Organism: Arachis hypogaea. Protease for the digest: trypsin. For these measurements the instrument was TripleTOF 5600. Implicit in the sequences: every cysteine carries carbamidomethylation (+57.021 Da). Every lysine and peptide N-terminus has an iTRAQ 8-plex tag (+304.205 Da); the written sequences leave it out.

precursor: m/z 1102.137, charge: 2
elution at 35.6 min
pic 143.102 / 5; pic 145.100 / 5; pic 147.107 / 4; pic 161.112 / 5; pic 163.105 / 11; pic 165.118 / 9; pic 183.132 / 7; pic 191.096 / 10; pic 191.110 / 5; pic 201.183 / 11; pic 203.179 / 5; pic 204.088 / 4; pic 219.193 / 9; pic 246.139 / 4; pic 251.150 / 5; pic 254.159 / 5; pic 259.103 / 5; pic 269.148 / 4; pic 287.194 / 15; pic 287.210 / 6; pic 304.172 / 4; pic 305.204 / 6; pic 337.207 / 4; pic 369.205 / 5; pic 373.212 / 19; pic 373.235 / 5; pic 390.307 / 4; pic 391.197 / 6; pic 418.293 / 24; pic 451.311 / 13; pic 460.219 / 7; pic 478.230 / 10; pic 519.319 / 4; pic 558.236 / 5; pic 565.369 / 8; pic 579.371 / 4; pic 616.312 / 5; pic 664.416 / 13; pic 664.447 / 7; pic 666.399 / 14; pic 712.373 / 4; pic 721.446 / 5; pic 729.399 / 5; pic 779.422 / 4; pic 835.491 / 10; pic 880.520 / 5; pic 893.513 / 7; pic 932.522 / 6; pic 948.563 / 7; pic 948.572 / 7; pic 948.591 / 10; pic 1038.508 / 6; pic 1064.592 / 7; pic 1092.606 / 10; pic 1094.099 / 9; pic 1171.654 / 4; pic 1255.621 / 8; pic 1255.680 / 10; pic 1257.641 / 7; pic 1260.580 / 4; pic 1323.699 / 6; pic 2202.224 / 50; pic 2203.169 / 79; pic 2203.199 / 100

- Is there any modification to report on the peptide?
  Negative.

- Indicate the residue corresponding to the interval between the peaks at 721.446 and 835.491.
  For a gap of 114.045, the match is asparagine (N), with residue mass 114.043.

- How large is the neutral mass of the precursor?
  Result 2202.259 Da; calc: (m/z − 1.00728) × 2.

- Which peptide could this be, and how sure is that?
  IFVGNLPYDVDSQK 0.99

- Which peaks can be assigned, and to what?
  390.307	a1
418.293	b1
451.311	y1
565.369	b2
579.371	y2
664.447	b3
666.399	y3
721.446	b4
835.491	b5
880.520	y5
948.591	b6
1255.621	y8
1323.699	b9
2203.199	prec

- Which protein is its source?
  galactinol--sucrose galactosyltransferase (Ahy_B03g068695, A0A445AAQ5), residues 919 to 932; number of other genes with the same peptide: 1.

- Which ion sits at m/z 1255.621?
  m/z 1255.621 is identified as y8, representing the last 8 residues (PYDVDSQK), charge 1+.

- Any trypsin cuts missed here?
  The peptide contains none.